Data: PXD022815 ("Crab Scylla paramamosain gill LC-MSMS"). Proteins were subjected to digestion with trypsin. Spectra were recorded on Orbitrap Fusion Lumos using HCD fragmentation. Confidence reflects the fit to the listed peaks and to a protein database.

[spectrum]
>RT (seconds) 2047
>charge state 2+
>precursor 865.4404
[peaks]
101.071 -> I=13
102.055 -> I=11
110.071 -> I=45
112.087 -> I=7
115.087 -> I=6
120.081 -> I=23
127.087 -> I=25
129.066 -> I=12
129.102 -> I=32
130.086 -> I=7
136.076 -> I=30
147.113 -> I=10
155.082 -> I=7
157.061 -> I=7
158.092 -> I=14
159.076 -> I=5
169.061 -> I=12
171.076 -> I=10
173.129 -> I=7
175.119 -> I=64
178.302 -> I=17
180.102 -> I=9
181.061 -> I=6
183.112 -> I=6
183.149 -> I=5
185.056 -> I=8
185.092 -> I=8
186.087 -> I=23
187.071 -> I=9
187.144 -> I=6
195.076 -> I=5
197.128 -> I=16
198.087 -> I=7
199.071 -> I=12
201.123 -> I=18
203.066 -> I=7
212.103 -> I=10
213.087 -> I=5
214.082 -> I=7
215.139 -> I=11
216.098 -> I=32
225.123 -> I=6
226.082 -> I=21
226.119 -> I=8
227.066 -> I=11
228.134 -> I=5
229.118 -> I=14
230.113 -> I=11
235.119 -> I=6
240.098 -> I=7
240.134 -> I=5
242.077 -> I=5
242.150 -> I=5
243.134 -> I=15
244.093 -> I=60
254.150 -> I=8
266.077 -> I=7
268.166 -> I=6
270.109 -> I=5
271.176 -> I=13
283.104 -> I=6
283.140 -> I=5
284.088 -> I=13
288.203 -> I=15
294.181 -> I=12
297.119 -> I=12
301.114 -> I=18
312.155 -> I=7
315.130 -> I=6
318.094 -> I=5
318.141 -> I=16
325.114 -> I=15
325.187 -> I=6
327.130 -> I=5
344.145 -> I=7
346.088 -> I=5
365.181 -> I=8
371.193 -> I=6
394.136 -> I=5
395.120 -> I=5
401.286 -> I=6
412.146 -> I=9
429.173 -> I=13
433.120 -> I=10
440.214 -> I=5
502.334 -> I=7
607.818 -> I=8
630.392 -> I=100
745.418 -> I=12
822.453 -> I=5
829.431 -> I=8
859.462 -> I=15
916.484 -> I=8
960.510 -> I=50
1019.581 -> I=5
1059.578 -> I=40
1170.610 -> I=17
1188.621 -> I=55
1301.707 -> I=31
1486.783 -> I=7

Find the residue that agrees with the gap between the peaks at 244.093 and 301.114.
For a gap of 57.021, the match is glycine (G), with residue mass 57.021.

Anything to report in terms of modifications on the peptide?
No reportable modification.

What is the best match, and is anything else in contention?
NEGQIEVTNDGATILR
Estimated confidence: very high, 99%

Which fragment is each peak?
  101.071 immonium Q
  102.055 immonium E
  112.087 immonium R-NH3
  129.066 int(GA)
  158.092 y1-NH3
  159.076 int(EG-CO)
  169.061 int(EG-H2O)
  173.129 int(VT-CO)
  175.119 y1
  183.112 int(VT-H2O)
  186.087 int(GQ)
  187.071 int(EG)
  187.144 int(TI-CO)
  197.128 int(TI-H2O)
  201.123 int(VT)
  212.103 int(GAT-H2O)
  215.139 int(TI)
  216.098 a2
  225.123 int(IE-H2O)
  226.082 b2-H2O
  227.066 b2-NH3
  229.118 int(EV)
  230.113 int(GAT)
  242.150 int(QI)
  243.134 int(IE)
  244.093 b2
  271.176 y2-NH3
  283.104 b3-H2O
  284.088 b3-NH3
  288.203 y2
  297.119 int(EGQ-H2O)
  301.114 b3
  315.130 int(EGQ)
  371.193 int(QIE)
  401.286 y3
  412.146 b4-NH3
  429.173 b4
  502.334 y4
  630.392 y6
  745.418 y7
  859.462 y8
  960.510 y9
  1059.578 y10
  1170.610 y11-H2O
  1188.621 y11
  1301.707 y12
  1486.783 y14

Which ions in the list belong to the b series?
b2, b3 and b4.

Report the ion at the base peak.
The ion observed at m/z 630.392 is y6. It represents the last 6 residues (GATILR), charge 1+.